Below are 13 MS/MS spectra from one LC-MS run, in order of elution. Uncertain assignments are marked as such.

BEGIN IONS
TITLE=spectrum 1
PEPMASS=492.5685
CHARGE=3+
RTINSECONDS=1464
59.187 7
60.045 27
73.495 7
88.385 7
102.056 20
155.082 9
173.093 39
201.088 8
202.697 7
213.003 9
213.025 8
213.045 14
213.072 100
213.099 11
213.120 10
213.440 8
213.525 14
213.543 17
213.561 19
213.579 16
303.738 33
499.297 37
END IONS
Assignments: no assignments
Likeliest peptide: unknown
Measured neutral mass: 1474.684 Da

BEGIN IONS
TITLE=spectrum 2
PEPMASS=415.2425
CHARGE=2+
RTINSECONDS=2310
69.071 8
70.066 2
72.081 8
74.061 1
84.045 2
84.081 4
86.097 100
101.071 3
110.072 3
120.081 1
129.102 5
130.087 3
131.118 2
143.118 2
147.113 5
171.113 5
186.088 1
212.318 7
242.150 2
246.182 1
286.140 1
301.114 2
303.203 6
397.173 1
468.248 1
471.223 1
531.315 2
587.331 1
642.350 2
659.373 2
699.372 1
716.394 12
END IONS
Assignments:
72.081,imm V
84.045,imm Q-NH3
84.081,imm K-NH3
86.097,imm L/I
101.071,imm Q
129.102,y1-H2O
130.087,y1-NH3
143.118,a2
147.113,y1
171.113,b2
186.088,int. GQ
246.182,y2
286.140,int. DLG
301.114,int. GQD
303.203,y3
397.173,b4-NH3
531.315,y5
642.350,y6-NH3
659.373,y6
699.372,y7-NH3
716.394,y7
Likeliest peptide: IGQDLGVK, 0.95
Calculated mass: 828.4705 Da | Cleavages seen: 6 of 7 | Measured neutral mass: 828.470 Da | Order taken from the database: D4-L5

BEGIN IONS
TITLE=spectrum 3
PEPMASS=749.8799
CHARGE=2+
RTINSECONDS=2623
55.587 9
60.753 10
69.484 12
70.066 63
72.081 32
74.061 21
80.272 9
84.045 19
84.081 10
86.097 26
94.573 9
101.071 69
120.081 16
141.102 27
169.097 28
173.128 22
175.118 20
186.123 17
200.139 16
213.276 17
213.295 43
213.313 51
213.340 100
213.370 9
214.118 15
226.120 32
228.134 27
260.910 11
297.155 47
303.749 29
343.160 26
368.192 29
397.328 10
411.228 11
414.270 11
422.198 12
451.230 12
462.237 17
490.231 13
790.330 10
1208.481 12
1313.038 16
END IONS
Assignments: no assignments
Likeliest peptide: unknown
Measured neutral mass: 1497.745 Da

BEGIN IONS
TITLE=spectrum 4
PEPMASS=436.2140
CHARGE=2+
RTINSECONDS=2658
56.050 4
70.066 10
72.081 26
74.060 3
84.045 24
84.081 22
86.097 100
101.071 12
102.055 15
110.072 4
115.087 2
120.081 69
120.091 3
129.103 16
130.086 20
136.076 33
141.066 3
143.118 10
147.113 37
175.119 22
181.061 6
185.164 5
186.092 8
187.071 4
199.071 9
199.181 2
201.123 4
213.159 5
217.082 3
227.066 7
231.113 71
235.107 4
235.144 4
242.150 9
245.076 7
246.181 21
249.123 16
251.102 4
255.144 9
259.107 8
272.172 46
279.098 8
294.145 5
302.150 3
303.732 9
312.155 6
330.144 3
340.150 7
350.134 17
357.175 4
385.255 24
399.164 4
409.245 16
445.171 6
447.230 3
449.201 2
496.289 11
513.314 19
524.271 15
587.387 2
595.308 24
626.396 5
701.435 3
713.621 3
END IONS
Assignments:
72.081,imm V
84.045,imm E-H2O
84.081,imm K-NH3
102.055,a1
120.081,imm F
129.103,y1-H2O
130.086,y1-NH3
136.076,imm Y
147.113,y1
246.181,y2
249.123,a2
259.107,b2-H2O
330.144,b3-H2O
350.134,int. ADY
409.245,y3
445.171,b4-H2O
449.201,int. ADYV
524.271,y4
595.308,y5
Likeliest peptide: EFADYVK, 0.95
Calculated mass: 870.4123 Da | Cleavages seen: 5 of 6 | Protein: Periplasmic component/surface antigen (NlpA) (R53137_KAKDMLNK_00008, A0ABN9YK81) | Measured neutral mass: 870.413 Da | Order taken from the database: E1-F2

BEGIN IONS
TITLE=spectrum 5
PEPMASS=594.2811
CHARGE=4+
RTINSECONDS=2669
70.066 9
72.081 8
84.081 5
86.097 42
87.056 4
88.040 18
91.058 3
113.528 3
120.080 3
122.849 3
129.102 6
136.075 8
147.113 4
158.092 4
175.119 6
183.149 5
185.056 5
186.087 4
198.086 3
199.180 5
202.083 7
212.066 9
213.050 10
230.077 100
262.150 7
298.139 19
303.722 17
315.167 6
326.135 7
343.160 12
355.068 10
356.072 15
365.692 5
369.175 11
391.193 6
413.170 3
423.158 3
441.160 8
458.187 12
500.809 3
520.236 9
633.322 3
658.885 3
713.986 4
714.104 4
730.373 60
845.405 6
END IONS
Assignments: no assignments
Likeliest peptide: unknown
Measured neutral mass: 2373.095 Da

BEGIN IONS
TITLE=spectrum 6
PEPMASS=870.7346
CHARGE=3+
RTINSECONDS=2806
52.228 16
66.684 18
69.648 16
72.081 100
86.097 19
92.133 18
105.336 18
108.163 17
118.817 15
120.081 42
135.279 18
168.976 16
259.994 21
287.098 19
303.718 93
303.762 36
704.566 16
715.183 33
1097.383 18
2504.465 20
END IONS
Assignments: no assignments
Likeliest peptide: not identified
Measured neutral mass: 2609.182 Da

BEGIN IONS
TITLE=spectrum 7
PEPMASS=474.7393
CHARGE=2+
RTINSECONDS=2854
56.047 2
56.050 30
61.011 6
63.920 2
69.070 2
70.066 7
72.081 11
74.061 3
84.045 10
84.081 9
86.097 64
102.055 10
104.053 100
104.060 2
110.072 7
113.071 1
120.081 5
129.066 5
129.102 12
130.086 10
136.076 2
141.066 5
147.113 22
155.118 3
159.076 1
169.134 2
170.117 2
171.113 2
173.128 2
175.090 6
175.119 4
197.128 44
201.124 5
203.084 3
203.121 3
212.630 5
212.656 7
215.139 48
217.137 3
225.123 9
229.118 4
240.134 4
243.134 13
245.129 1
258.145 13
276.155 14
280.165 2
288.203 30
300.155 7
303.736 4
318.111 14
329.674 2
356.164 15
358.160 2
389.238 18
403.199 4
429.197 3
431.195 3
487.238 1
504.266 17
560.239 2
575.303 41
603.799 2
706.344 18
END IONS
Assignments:
84.045,imm E-H2O
84.081,imm K-NH3
86.097,imm L/I
102.055,a1
104.053,imm M
129.102,y1-H2O
130.086,y1-NH3
147.113,y1
175.090,int. MA-CO
201.124,int. DL-CO
203.084,int. MA
215.139,a2
225.123,b2-H2O
229.118,int. DL
243.134,b2
258.145,y2-H2O
276.155,y2
300.155,int. ADL
318.111,int. MAD
356.164,b3-H2O
358.160,int. DLE
389.238,y3
429.197,int. ADLE
431.195,int. LMAD
487.238,y4-NH3
504.266,y4
560.239,b5
575.303,y5
706.344,y6
Likeliest peptide: ELMADLEK, 0.95
Calculated mass: 947.4634 Da | Cleavages seen: 6 of 7 | Measured neutral mass: 947.464 Da | Order taken from the database: E1-L2

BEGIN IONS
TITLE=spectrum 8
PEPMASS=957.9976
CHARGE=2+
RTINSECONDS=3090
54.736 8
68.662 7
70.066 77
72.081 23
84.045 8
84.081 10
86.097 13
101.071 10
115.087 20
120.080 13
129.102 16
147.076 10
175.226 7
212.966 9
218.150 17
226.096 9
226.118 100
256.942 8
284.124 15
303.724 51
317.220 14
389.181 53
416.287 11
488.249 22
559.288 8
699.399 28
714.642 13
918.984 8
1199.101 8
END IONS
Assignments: no assignments
Likeliest peptide: not identified
Measured neutral mass: 1913.981 Da

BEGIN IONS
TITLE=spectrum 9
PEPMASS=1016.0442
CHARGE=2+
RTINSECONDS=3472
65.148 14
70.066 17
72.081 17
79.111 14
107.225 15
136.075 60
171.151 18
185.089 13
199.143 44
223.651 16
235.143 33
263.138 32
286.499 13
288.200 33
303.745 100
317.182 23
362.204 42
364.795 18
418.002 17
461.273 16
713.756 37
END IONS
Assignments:
70.066,imm P
72.081,imm V
136.075,imm Y
171.151,a2
199.143,b2
235.143,int. VY-CO
263.138,int. VY
288.200,y2
362.204,b3
461.273,b4
Likeliest peptide: VVYVETPSNPTLQVTDIR, 0.45; another sequence or form, 0.55
Measured neutral mass: 2030.074 Da

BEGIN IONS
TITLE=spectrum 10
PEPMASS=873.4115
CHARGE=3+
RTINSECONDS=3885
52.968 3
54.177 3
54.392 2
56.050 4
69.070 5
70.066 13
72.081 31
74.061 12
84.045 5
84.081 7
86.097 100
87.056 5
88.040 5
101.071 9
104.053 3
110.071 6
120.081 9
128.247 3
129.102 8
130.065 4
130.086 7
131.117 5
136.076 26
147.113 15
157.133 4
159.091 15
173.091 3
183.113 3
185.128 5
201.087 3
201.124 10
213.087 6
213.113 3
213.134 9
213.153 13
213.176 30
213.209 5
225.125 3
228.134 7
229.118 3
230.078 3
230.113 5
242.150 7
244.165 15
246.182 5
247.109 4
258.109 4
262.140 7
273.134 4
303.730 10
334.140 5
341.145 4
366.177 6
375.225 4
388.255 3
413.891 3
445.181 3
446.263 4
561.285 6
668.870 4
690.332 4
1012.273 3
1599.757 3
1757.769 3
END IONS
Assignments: no assignments
Likeliest peptide: no confident match
Measured neutral mass: 2617.213 Da

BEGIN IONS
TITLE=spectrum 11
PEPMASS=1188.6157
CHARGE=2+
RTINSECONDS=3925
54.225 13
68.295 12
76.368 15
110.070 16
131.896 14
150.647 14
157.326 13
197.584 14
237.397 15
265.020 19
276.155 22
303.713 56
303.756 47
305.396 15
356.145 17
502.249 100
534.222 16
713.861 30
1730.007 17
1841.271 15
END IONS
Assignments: no assignments
Likeliest peptide: unknown
Measured neutral mass: 2375.217 Da

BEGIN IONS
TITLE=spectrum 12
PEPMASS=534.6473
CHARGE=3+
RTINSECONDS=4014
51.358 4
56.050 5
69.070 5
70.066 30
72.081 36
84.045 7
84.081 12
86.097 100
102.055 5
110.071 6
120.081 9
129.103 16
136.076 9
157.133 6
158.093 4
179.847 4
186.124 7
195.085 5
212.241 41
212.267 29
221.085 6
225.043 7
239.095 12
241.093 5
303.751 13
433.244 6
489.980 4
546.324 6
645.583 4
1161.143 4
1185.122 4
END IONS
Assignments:
70.066,imm P
72.081,imm V
84.081,imm K-NH3
86.097,imm L/I
129.103,y1-H2O
136.076,imm Y
433.244,y4
546.324,y5
Likeliest peptide: KYDLPIINVITANK, 0.60; another sequence or form, 0.40
Measured neutral mass: 1600.920 Da

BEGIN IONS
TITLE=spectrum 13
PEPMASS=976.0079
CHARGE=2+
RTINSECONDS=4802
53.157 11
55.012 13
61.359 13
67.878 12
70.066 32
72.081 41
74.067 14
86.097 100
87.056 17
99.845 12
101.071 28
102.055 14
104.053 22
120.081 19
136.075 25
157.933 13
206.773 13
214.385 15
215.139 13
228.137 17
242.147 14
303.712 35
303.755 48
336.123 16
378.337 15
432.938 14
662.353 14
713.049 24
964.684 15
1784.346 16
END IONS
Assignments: no assignments
Likeliest peptide: none found
Measured neutral mass: 1950.001 Da

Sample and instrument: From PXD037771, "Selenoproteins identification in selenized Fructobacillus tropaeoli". Sample from Fructobacillus tropaeoli. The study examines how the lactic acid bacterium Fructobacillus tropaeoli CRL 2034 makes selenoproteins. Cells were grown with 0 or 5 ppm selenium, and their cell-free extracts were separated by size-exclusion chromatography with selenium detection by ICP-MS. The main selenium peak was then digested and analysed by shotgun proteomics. Protease for the digest: trypsin. The instrument was Q Exactive HF, and the fragmentation method was HCD.